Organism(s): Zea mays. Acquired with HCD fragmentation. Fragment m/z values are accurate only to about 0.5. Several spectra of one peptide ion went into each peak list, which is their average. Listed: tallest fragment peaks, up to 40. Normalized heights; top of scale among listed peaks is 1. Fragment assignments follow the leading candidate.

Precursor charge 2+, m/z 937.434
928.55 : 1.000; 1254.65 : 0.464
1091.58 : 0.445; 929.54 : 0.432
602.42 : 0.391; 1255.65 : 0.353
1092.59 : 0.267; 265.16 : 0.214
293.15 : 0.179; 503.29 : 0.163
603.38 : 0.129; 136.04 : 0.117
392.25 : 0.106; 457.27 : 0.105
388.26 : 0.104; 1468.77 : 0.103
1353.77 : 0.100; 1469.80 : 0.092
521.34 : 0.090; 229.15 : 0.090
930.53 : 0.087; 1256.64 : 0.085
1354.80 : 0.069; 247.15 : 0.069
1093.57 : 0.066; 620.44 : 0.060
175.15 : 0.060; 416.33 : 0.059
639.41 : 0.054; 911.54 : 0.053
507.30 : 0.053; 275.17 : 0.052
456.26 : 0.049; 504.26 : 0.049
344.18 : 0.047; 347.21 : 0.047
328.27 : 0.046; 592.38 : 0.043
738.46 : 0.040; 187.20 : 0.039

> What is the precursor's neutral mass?
That works out to 1872.853 Da: (m/z − 1.00728) × 2.

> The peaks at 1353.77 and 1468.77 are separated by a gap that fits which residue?
gap=115.00; residue=aspartate (D); residue mass=115.03

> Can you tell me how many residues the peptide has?
It has 15 residues.

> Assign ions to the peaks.
| m/z | ion |
|---|---|
| 1254.65 | y10+ |
| 1091.58 | y9+ |
| 602.42 | y5+ |
| 1255.65 | y10+ 13C |
| 1092.59 | y9+ 13C |
| 265.16 | a2+ |
| 293.15 | b2+ |
| 503.29 | b4-H2O+ |
| 603.38 | y5+ 13C |
| 136.04 | Imm-Y |
| 388.26 | b3-H2O+ |
| 1468.77 | y12+ |
| 1353.77 | y11+ |
| 1469.80 | y12+ 13C |
| 521.34 | b4+ |
| 1354.80 | y11+ 13C |
| 620.44 | b5+ |
| 175.15 | y1+ |
| 416.33 | y3+ |
| 911.54 | y8-NH3+ |
| 275.17 | b2-H2O+ |
| 592.38 | a5+ |

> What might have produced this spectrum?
{"EYLDVYYPNDGELQR": 0.99}

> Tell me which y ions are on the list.
y1, y3, y5, y9, y10, y11 and y12.